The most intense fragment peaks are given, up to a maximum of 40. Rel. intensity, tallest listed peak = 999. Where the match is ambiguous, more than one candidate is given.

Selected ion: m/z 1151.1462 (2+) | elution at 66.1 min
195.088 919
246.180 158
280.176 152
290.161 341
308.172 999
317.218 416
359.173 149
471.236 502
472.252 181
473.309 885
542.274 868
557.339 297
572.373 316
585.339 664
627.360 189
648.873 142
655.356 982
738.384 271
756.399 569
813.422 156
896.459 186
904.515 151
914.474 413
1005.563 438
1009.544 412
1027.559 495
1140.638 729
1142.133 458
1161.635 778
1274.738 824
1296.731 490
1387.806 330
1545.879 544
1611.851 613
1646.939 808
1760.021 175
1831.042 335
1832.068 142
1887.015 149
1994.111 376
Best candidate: HGIYALTGTIIGVTSSSAVGVAVK, probability 0.99
Modified residues: none
Monoisotopic mass: 2300.2740 Da
Mass error: +1.7 ppm
Share of listed intensity explained: 88%
Bonds covered: 16 of 23
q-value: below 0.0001
Organism: Myxococcus xanthus
Precursor neutral mass: 2300.278 Da
Fragment ions: 308.172 b3; 655.356 b6; 195.088 b2; 473.309 y5; 542.274 b5; 1274.738 y14; 1646.939 y18; 1161.635 y13; 1140.638 b11; 756.399 b7; 1545.879 y17; 471.236 b4; 1027.559 b10; 1296.731 b13; 1142.133 precursor-H2O²⁺; 1005.563 y11; 317.218 y3; 914.474 b9; 1009.544 b10-H2O; 1994.111 y21; 290.161 b3-H2O; 1831.042 y20; 1387.806 y15; 572.373 y6; 738.384 b7-H2O; 627.360 a6; 896.459 b9-H2O; 1760.021 y19; 246.180 y2; 813.422 b8; 280.176 a3; 904.515 y10; 648.873 b13²⁺

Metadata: The sample was prepared from Myxococcus xanthus DK 1622. Cells lysed in 2% SLS at 95 °C, reduced (TCEP), alkylated (iodoacetamide), acetone precipitated, trypsin digested, C18 desalted; nanoLC C18 120 min gradient on Q Exactive Plus, data-dependent MS/MS, label-free quantification (iBAQ). Experimental condition: strain: DK1622 derivative. Cleavage enzyme: trypsin.